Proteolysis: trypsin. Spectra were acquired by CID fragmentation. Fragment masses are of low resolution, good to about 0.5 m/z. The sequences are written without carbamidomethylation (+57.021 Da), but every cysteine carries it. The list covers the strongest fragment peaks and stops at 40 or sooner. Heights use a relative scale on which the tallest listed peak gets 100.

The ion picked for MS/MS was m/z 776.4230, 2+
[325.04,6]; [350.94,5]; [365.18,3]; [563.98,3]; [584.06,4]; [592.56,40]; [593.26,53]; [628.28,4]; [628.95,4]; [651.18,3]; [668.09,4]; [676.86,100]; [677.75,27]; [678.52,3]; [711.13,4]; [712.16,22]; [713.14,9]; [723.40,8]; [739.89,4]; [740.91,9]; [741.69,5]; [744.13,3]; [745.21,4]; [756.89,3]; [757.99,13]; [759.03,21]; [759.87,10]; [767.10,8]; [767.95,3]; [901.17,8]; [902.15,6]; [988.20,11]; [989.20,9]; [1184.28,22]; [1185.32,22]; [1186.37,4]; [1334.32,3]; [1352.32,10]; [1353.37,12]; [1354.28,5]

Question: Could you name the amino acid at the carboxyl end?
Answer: K, lysine.

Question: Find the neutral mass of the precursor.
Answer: With 1.00728 as the proton mass, (m/z − 1.00728) × 2 = 1550.831 Da.

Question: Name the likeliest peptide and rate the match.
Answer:
* AKPAPVSPTNEELAK | 99%

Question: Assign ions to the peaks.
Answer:
350.94 b(4)-NH3
563.98 b(6)
593.26 y(11)++
628.28 y(12)++
651.18 b(7)
676.86 y(13)++
740.91 y(14)++
767.10 parent-H2O++
901.17 y(8)
902.15 y(8) iso1
988.20 y(9)
989.20 y(9) iso1
1184.28 y(11)
1352.32 y(13)

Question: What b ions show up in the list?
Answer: b6 and b7.

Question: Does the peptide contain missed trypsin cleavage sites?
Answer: None present.

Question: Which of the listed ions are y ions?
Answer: y8, y9, y11, y12, y13 and y14.